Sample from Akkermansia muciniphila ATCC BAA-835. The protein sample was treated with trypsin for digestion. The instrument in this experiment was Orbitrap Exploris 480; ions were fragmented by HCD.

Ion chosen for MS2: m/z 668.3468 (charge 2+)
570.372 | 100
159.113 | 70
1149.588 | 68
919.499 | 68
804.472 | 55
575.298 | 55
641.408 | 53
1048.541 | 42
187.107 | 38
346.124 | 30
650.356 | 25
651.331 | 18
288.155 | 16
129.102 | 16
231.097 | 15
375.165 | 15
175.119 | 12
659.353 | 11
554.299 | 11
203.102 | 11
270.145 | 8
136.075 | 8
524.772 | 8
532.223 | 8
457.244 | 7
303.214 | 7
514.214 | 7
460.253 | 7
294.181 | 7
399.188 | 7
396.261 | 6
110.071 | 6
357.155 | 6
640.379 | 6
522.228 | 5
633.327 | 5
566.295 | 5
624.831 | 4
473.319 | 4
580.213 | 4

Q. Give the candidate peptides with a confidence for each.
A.
- SVTEDYAPGIKR (confidence 0.99)

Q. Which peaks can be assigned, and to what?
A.
  175.119 y1
  303.214 y2
  473.319 y4
  570.372 y5
  641.408 y6
  804.472 y7
  919.499 y8
  460.253 y8++
  1048.541 y9
  524.772 y9++
  1149.588 y10
  575.298 y10++
  624.831 y11++
  187.107 b2
  288.155 b3
  532.223 b5
  566.295 y10-H2O++
  270.145 b3-H2O
  399.188 b4-H2O
  514.214 b5-H2O
  159.113 a2
  203.102 TE-CO internal
  231.097 TE internal
  346.124 TED internal
  396.261 PGIK internal
  136.075 Imm-Y